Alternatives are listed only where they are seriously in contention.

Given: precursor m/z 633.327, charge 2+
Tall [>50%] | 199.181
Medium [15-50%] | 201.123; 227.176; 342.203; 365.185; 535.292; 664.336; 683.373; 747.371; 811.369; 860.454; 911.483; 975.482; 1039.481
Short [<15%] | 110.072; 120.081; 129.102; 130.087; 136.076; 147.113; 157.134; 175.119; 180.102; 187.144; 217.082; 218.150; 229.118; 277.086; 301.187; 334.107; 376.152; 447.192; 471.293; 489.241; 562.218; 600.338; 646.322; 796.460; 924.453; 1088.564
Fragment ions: 147.113: y1+, 218.150: y2+, 365.185: y3+, 535.292: y5+, 664.336: y6+, 811.369: y7+, 924.453: y8+, 1039.481: y9+, 227.176: b2+, 342.203: b3+, 129.102: y1-H2O+, 130.087: y1-NH3+, 201.123: y2-NH3+, 301.187: y3-CH4SO+, 471.293: y5-CH4SO+, 600.338: y6-CH4SO+, 646.322: y6-H2O+, 747.371: y7-CH4SO+, 860.454: y8-CH4SO+, 975.482: y9-CH4SO+, 1088.564: y10-CH4SO+, 199.181: a2+, 229.118: int. LD, 277.086: int. M[Oxidation]E, 334.107: int. M[Oxidation]EG, 376.152: int. DIM[Oxidation], 447.192: int. IM[Oxidation]EG, 489.241: int. LDIM[Oxidation]
Putative IDs:
* LLDIM[Oxidation]EGLM[Oxidation]AK, probability 99%
Chemical formula: C54H96N12O18S2; Monoisotopic mass: 1264.6407 Da; Bonds covered: 8 of 10; Measured neutral mass: 1264.639 Da; Order not shown by the fragments: G7-L8

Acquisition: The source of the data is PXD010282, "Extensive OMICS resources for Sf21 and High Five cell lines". Species in the dataset: Spodoptera frugiperda and Trichoplusia ni. Sample details: strain: Sf21; material: cells; extract: tryptic peptides, high pH reversed-phase prefractionated; method: MaxQuant Andromeda peak list, HCD FTMS. Peptides were produced with trypsin as the protease. Processing: isotope clusters collapsed and converted to charge 1; other peaks left as measured.